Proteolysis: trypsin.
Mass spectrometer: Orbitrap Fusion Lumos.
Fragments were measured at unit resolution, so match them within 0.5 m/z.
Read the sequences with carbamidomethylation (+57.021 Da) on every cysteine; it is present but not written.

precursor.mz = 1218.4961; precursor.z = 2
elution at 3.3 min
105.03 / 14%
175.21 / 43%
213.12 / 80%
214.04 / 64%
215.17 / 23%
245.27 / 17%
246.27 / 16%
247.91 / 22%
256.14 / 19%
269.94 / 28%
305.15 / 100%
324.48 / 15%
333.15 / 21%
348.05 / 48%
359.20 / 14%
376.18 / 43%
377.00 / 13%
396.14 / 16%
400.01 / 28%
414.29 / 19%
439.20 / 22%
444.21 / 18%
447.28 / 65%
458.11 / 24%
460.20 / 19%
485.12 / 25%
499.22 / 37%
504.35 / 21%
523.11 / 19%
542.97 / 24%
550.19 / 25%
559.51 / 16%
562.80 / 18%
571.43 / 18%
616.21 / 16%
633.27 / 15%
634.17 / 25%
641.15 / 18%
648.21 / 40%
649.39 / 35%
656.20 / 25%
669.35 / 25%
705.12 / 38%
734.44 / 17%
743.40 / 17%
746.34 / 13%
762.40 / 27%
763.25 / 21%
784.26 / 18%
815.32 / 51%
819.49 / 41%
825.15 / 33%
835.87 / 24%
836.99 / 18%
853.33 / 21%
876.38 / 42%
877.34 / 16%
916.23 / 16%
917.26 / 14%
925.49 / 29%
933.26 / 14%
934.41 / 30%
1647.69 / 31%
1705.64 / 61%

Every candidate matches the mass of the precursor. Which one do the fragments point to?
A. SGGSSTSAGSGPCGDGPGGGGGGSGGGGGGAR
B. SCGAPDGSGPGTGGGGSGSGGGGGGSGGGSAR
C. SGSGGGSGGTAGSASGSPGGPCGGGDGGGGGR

Answer: B

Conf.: very strong, 99%
Peak annotations:
175.21  y1+
247.91  b2+
305.15  b3+
333.15  y3+
376.18  b4+
377.00  b4+ iso1
447.28  y5+
504.35  y6+
648.21  y8+
705.12  y9+
762.40  y10+
819.49  y11+
876.38  y12+
877.34  y12+ iso1
925.49  b11-H2O+
933.26  y13+
1647.69  y23+